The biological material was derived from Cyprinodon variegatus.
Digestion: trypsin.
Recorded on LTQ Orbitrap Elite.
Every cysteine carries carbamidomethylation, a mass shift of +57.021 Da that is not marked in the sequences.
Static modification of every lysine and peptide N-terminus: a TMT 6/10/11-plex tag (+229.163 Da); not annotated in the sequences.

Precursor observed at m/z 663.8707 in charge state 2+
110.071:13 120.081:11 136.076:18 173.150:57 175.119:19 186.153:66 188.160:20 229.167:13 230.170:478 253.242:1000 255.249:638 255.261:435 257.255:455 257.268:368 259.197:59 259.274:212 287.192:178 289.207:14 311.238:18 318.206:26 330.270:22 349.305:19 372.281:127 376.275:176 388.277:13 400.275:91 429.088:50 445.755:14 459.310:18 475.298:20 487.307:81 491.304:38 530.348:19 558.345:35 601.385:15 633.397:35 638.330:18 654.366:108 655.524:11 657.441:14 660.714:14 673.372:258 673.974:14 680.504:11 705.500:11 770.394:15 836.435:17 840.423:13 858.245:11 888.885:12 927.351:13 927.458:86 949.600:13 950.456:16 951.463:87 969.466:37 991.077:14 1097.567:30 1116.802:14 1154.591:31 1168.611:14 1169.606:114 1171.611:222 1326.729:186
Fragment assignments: whole tag 230.17, b5+ 673.37, precursor+ 1326.73, b1+ 287.19, y1+ 376.28, a2+ 372.28, y3+ 654.37, b2+ 400.28, b7+ 951.46, y6+ 927.46, b3+ 487.31, a1+ 259.20, y2+ 491.30, b4+ 558.35, a4+ 530.35, imm(Y) 136.08, a3+ 459.31, b6+ 836.44, y5+ 840.42
Putative peptide: GISADYDK - 0.99
Modified residues: only the fixed ones
Calculated mass: 1325.7233 Da
Mass error: +2.7 ppm
Matched intensity: 33%
Bonds covered: 7 of 7
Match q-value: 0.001
Protein: Eukaryotic translation initiation factor 1 (A0A3Q2D289)
Taxon: Cyprinodon variegatus
Observed mass: 1325.727 Da
Order taken from the database: none